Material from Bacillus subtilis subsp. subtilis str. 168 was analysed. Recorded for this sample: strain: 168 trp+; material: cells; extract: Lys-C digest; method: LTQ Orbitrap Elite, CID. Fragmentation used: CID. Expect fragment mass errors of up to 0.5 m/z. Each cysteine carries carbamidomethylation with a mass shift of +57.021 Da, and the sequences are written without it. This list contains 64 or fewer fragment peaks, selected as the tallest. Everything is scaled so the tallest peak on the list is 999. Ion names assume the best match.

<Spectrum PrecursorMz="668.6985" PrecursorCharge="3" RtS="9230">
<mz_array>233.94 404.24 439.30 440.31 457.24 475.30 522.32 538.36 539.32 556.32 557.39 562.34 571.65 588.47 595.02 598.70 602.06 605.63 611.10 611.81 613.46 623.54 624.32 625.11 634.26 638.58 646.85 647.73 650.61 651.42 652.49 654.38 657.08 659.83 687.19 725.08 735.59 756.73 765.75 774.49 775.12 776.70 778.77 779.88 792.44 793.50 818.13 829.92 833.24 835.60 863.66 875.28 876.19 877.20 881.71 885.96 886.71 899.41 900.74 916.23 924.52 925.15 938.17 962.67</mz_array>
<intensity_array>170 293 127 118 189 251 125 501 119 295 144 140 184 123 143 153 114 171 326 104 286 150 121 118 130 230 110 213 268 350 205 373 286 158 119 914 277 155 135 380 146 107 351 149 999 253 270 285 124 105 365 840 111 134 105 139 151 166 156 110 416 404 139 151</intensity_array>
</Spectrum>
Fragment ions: [(404.24, "y4+"), (475.30, "y5+ +A"), (588.47, "y6+ +L"), (735.59, "y7+ +F"), (792.44, "y8+ +G"), (863.66, "y9+ +A"), (962.67, "y10+ +V"), (725.08, "y16++"), (774.49, "y17++ +V"), (818.13, "y18++ +S"), (875.28, "y19++ +N"), (924.52, "y20++ +V"), (457.24, "b4+"), (556.32, "b5+ +V"), (885.96, "b19++"), (557.39, "b5+ iso1"), (793.50, "y8+ iso1")]
Top hit: [Carbamyl]-LVNSVGAGDSVVAGFLAGISK
Assignment confidence: 85%
Precursor error: +2.5 ppm
Cleavages seen: 13 of 20
Protein: 1-phosphofructokinase (fruK, O31714)
Organism: Bacillus subtilis
Precursor neutral mass: 2003.074 Da
Stretches of unproven order: G6-V11, G18-I19, S20-K21